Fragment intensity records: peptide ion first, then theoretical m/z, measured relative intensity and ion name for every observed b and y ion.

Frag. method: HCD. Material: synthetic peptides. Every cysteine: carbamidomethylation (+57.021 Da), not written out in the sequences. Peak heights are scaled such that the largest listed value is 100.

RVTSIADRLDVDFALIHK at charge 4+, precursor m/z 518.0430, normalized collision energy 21
671.360 : 100 <b12^2>
744.894 : 38 <b13^2>
364.726 : 37 <y6^2>
510.340 : 29 <y4>
780.412 : 27 <b14^2>
581.377 : 22 <y5>
397.256 : 18 <y3>
564.312 : 18 <b10^2>
613.846 : 14 <b11^2>
641.686 : 13 <b17^3>
663.880 : 11 <y11^2>
756.912 : 9 <y13^2>
291.192 : 8 <y5^2>
728.445 : 8 <y6>
255.674 : 7 <y4^2>
444.257 : 7 <b4>
506.799 : 7 <b9^2>
520.611 : 7 <b14^3>
147.113 : 5 <y1>
422.240 : 5 <y7^2>
471.774 : 5 <y8^2>
836.954 : 5 <b15^2>
284.172 : 4 <y2>
557.341 : 4 <b5>
442.922 : 2 <y11^3>
447.909 : 2 <b12^3>
504.944 : 2 <y13^3>
605.332 : 2 <y16^3>
721.394 : 2 <y12^2>

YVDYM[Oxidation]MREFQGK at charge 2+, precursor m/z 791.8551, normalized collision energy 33
204.134 : 100 <y2>
1320.571 : 73 <y10>
263.139 : 67 <b2>
378.166 : 67 <b3>
603.276 : 48 <y9^2>
660.789 : 38 <y10^2>
895.445 : 37 <y7>
147.113 : 33 <y1>
1042.481 : 30 <y8>
764.405 : 29 <y6>
1205.544 : 27 <y9>
710.323 : 19 <y11^2>
1251.517 : 18 <b9>
332.193 : 16 <y3>
1104.449 : 13 <b8>
479.261 : 12 <y4>
975.406 : 12 <b7>
541.229 : 9 <b4>
608.304 : 9 <y5>

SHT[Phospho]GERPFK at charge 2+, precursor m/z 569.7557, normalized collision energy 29
225.098 : 100 <b2>
733.399 : 61 <y6>
147.113 : 12 <y1>
526.240 : 11 <y8^2>
914.413 : 11 <y7>
391.234 : 10 <y3>
547.335 : 9 <y4>
406.112 : 7 <b3>
748.277 : 6 <b6>
592.176 : 5 <b5>
992.399 : 3 <b8>

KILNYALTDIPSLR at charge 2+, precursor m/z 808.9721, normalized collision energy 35
585.372 : 100 <y5>
985.568 : 51 <y9>
472.288 : 40 <y4>
914.531 : 31 <y8>
801.446 : 28 <y7>
1148.631 : 28 <y10>
1262.674 : 27 <y11>
1375.758 : 24 <y12>
175.119 : 18 <y1>
355.270 : 15 <b3>
700.399 : 13 <y6>
242.186 : 9 <b2>
632.377 : 5 <b5>
703.414 : 5 <b6>
1032.572 : 5 <b9>
288.203 : 4 <y2>
469.313 : 3 <b4>
816.498 : 3 <b7>
1488.842 : 3 <y13>
375.235 : 2 <y3>
1145.656 : 2 <b10>
917.545 : 1 <b8>

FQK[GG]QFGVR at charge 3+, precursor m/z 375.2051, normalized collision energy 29
331.209 : 100 <y3>
478.277 : 89 <y4>
175.119 : 35 <y1>
606.336 : 23 <y5>
239.642 : 21 <y4^2>
276.134 : 21 <b2>
274.187 : 13 <y2>
518.272 : 8 <b3>
259.640 : 4 <b3^2>
166.108 : 3 <y3^2>
424.741 : 3 <y6^2>
646.331 : 2 <b4>
323.669 : 1 <b4^2>

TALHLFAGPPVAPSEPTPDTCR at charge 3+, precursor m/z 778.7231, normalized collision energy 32
846.377 : 100 <y7>
1159.505 : 51 <y10>
811.446 : 49 <b8>
648.277 : 27 <y5>
454.753 : 24 <b9^2>
1175.657 : 24 <b12>
436.197 : 19 <y3>
503.279 : 18 <b10^2>
580.256 : 16 <y10^2>
754.425 : 15 <b7>
1062.452 : 15 <y9>
536.319 : 14 <b5>
1104.620 : 14 <b11>
683.388 : 12 <b6>
423.235 : 10 <b4>
1230.542 : 9 <y11>
324.642 : 8 <y5^2>
975.420 : 8 <y8>
423.692 : 7 <y7^2>
552.814 : 6 <b11^2>
749.325 : 6 <y6>
908.499 : 6 <b9>
615.775 : 5 <y11^2>
175.119 : 4 <y1>
406.227 : 4 <b8^2>
551.224 : 3 <y4>
173.092 : 2 <b2>
335.150 : 2 <y2>
375.166 : 2 <y6^2>
488.214 : 2 <y8^2>
762.362 : 2 <y14^2>
892.473 : 2 <b18^2>
1329.610 : 2 <y12>
1488.785 : 2 <b15>
588.332 : 1 <b12^2>
1426.663 : 1 <y13>

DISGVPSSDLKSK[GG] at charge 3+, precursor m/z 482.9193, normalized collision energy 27
488.259 : 100 <y8^2>
975.511 : 20 <y8>
229.118 : 13 <b2>
878.458 : 10 <y7>
791.426 : 9 <y6>
589.367 : 5 <y4>
348.188 : 4 <y2>
476.283 : 4 <y3>
373.172 : 3 <b4>
472.240 : 3 <b5>
537.793 : 3 <y9^2>
704.394 : 3 <y5>
261.156 : 2 <y1>
316.150 : 2 <b3>
609.820 : 2 <y11^2>

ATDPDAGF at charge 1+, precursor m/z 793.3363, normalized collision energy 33
506.225 : 100 <y5>
571.236 : 29 <b6>
223.108 : 16 <y2>
288.119 : 16 <b3>
166.086 : 12 <y1>
294.145 : 12 <y3>
628.257 : 10 <b7>
409.172 : 9 <y4>
500.199 : 9 <b5>
621.251 : 7 <y6>
385.172 : 4 <b4>
173.092 : 3 <b2>

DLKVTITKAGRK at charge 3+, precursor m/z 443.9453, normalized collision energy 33
431.272 : 100 <y4>
551.359 : 92 <y10^2>
487.311 : 91 <y9^2>
437.777 : 43 <y8^2>
559.367 : 35 <y5>
660.415 : 33 <y6>
330.711 : 21 <y6^2>
360.235 : 20 <y3>
147.113 : 19 <y1>
557.329 : 18 <b5>
280.187 : 13 <y5^2>
874.547 : 12 <y8>
387.253 : 11 <y7^2>
456.282 : 11 <b4>
229.118 : 9 <b2>
773.499 : 7 <y7>
216.140 : 6 <y4^2>
357.213 : 6 <b3>
670.413 : 6 <b6>
607.901 : 3 <y11^2>
973.615 : 3 <y9>
386.234 : 2 <b7^2>
514.311 : 2 <b10^2>
771.461 : 2 <b7>

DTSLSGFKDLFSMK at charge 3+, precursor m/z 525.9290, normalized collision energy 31
680.352 : 100 <y12^2>
580.294 : 53 <y10^2>
636.836 : 25 <y11^2>
217.082 : 17 <b2>
147.113 : 15 <y1>
536.778 : 11 <y9^2>
740.365 : 11 <y6>
1159.582 : 10 <y10>
365.185 : 9 <y3>
512.254 : 9 <y4>
868.460 : 9 <y7>
625.338 : 8 <y5>
278.153 : 7 <y2>
508.268 : 7 <y8^2>
1072.550 : 7 <y9>
434.733 : 5 <y7^2>
730.876 : 4 <y13^2>
1015.528 : 3 <y8>

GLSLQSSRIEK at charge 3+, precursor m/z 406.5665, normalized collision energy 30
719.405 : 100 <y6>
847.463 : 90 <y7>
524.293 : 70 <y9^2>
415.230 : 44 <b8^2>
424.235 : 37 <y7^2>
171.113 : 34 <b2>
147.113 : 32 <y1>
480.777 : 25 <y8^2>
632.373 : 19 <y5>
258.145 : 17 <b3>
829.453 : 12 <b8>
360.206 : 8 <y6^2>
276.155 : 6 <y2>
545.341 : 3 <y4>
389.239 : 2 <y3>
960.547 : 1 <y8>